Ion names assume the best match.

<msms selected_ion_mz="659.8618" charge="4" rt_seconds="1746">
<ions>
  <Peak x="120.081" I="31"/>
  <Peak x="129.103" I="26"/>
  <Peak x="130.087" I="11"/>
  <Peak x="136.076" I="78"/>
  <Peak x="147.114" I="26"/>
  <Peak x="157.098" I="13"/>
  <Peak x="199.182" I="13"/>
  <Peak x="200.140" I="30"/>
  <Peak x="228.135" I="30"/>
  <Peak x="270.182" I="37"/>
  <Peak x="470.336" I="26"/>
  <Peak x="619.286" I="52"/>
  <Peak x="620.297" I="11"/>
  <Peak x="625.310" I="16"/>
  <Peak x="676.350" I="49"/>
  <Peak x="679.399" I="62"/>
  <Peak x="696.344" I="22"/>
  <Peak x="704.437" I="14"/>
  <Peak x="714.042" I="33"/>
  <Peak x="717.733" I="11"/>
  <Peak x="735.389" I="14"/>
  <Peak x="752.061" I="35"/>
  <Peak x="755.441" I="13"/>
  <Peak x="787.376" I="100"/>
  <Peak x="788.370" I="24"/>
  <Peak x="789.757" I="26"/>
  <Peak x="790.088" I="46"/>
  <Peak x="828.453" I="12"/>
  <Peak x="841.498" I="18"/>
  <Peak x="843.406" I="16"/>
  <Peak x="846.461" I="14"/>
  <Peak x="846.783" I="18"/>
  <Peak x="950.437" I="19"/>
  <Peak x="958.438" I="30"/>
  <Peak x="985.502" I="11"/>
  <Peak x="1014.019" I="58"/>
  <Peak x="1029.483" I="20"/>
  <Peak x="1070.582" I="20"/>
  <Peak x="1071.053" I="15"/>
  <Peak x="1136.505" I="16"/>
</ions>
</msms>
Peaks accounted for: 129.103 (a(2)), 130.087 (y(1)-17), 136.076 (imm Y), 147.114 (y(1)), 157.098 (b(2)), 200.140 (internal-LN-28), 228.135 (internal-LN), 270.182 (b(3)), 470.336 (y(4)), 676.350 (y(19)^3+), 704.437 (y(6)), 714.042 (y(20)^3+), 735.389 (y(13)^2+), 752.061 (y(21)^3+), 789.757 (y(22)^3+), 790.088 (y(22)^3+ isotope), 841.498 (y(7)), 846.461 (y(24)^3+), 985.502 (y(18)^2+), 1014.019 (y(19)^2+)
What it could be: {"VGLLNIGGEEGKGNDLTQHAYPLLK": "99%"}
Modified residues: none
Formula: C117H190N32O37
Cleavages seen: 12 of 24
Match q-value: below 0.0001
Precursor neutral mass: 2635.418 Da
Stretches of unproven order: G8-K12, G13-Q18, A20-Y21, P22-L24
Probably co-isolated: RFEADPAYADFATM[+15.9949]MVK (3+), giving 619.286 (b(5)), 625.310 (y(5)), 696.344 (y(6)), 787.376 (b(7)), 950.437 (b(8)), 958.438 (y(8)), 1029.483 (y(9)), 1136.505 (b(10))

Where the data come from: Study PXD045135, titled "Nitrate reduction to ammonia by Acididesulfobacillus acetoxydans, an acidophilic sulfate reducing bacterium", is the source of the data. In terms of species, the sample is from Acididesulfobacillus acetoxydans. Sample conditions: strain: DSM 29876; material: cells; medium: anoxic basal medium with glycerol and yeast extract; time: mid-exponential phase; treatment: nitrate as electron acceptor (20 mM nitrate). The enzyme used for digestion was trypsin. The instrument in this experiment was Orbitrap Exploris 480; ions were fragmented by HCD.